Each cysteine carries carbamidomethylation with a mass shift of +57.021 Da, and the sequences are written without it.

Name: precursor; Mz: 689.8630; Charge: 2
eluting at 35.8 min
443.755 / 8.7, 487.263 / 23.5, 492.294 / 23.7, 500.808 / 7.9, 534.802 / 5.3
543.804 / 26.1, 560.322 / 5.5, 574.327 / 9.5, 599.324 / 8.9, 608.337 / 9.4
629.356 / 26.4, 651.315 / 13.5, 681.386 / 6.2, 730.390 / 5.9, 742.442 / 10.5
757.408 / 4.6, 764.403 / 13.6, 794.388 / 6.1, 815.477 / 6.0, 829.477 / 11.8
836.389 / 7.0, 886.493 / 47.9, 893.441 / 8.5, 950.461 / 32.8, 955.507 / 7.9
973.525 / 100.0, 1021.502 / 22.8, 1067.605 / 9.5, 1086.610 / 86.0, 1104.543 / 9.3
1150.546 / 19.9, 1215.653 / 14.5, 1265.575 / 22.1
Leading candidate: YELSGSLHGLFR (confidence 99%)
Mods: none
Elemental formula: C63H95N17O18
Calculated mass: 1377.7041 Da
Error: +5.3 ppm
Explained intensity: 66%
Bonds covered: 8 of 11
Observed mass: 1377.711 Da
Order not shown by the fragments: G9-R12
Peak assignments: 973.525 [y9], 1086.610 [y10], 886.493 [y8], 629.356 [y5], 543.804 [y10²⁺], 492.294 [y4], 487.263 [y9²⁺], 1215.653 [y11], 829.477 [y7], 742.442 [y6], 608.337 [y11²⁺], 599.324 [y11-H2O²⁺], 443.755 [y8²⁺], 955.507 [y9-H2O], 534.802 [y10-H2O²⁺]

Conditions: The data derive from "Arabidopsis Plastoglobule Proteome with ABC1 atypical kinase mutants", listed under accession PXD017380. Species of origin: Arabidopsis thaliana. Conditions of this sample: strain: Col-0; time: 2.5 weeks growth; medium: soil, 16 hour photoperiod. The sample was digested using trypsin. Spectra were acquired on Q Exactive.